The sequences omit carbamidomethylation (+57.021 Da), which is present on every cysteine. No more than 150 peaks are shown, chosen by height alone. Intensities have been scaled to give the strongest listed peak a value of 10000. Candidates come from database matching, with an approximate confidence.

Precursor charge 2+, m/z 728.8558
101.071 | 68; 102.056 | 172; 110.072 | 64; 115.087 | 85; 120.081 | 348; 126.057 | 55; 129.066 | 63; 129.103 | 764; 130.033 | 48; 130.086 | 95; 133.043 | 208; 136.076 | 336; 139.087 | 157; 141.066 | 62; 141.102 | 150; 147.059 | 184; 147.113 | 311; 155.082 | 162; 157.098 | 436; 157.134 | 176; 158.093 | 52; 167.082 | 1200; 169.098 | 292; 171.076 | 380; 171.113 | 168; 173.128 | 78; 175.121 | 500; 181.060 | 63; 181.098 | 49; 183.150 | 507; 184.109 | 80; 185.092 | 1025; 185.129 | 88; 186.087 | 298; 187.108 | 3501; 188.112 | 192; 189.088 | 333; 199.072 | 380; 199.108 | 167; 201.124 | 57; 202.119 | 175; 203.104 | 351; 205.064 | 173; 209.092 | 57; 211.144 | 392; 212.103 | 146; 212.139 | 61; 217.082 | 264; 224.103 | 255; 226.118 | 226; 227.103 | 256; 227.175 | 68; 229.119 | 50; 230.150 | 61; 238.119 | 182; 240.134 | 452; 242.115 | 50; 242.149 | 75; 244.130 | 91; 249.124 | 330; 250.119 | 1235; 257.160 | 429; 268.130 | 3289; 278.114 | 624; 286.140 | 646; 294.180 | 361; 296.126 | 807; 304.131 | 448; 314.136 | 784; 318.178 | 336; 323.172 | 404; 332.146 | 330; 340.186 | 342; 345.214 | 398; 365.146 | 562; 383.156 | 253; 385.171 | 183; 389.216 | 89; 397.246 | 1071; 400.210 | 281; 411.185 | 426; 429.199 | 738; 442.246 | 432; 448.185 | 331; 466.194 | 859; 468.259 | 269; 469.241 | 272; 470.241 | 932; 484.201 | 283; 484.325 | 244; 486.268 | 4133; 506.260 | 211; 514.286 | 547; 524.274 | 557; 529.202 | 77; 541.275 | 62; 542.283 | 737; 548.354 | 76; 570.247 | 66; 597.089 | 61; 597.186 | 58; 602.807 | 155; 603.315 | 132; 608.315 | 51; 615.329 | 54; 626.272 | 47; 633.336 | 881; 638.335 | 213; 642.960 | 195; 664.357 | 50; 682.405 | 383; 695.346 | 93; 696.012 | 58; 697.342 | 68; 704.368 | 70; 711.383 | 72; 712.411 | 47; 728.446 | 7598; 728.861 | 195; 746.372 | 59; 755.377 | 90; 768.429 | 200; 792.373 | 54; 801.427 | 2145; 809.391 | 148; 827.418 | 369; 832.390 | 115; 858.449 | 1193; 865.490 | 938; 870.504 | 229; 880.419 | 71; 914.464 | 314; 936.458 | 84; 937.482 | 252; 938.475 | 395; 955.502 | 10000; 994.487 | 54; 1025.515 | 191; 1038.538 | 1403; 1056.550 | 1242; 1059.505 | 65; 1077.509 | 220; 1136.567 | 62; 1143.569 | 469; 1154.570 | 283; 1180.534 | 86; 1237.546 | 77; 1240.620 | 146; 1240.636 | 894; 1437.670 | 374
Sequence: ESPSTPGPAFPAGNK (very strong)
Formula: C64H97N17O22
Calculated monoisotopic mass: 1455.6994 Da
Precursor error: -1.6 ppm
Intensity explained: 46%
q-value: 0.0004
Measured neutral mass: 1455.697 Da
Order taken from the database: E1-S2, G13-N14
Explained peaks:
m/z 147.113: y1
m/z 318.178: y3
m/z 389.216: y4
m/z 486.268: y5
m/z 633.336: y6
m/z 704.368: y7
m/z 801.427: y8
m/z 858.449: y9
m/z 955.502: y10
m/z 1056.550: y11
m/z 1240.636: y13
m/z 217.082: b2
m/z 314.136: b3
m/z 129.103: y1-H2O
m/z 130.086: y1-NH3
m/z 244.130: y2-NH3
m/z 469.241: y5-NH3
m/z 938.475: y10-NH3
m/z 1038.538: y11-H2O
m/z 199.072: b2-H2O
m/z 296.126: b3-H2O
m/z 383.156: b4-H2O
m/z 484.201: b5-H2O
m/z 102.056: a1
m/z 189.088: a2
m/z 286.140: a3
m/z 728.861: precursor++
m/z 101.071: internal AG-CO
m/z 129.066: internal AG
m/z 141.102: internal PA-CO
m/z 155.082: internal PG
m/z 157.098: internal SP-CO
m/z 167.082: internal SP-H2O
m/z 169.098: internal PA
m/z 171.113: internal TP-CO
m/z 181.098: internal TP-H2O
m/z 185.092: internal SP
m/z 199.108: internal TP
m/z 226.118: internal GPA
m/z 323.172: internal PGPA
m/z 470.241: internal PGPAF
m/z 541.275: internal PAFPAG
m/z 120.081: immonium F

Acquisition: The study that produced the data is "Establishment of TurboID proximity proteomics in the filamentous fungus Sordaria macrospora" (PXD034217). Sample origin: Sordaria macrospora. Experimental condition: material: mycelium; medium: Sordaria Westergaard's medium with 50 nM biotin and 40 mg/L arginine; time: 4 days growth; treatment: biotin boost 10 µM, 30 min; extract: biotin affinity purification (Strep-Tactin). Digestion was done with trypsin. Acquisition was done on Q Exactive HF. Note that fragments of known charge are reported as if singly charged.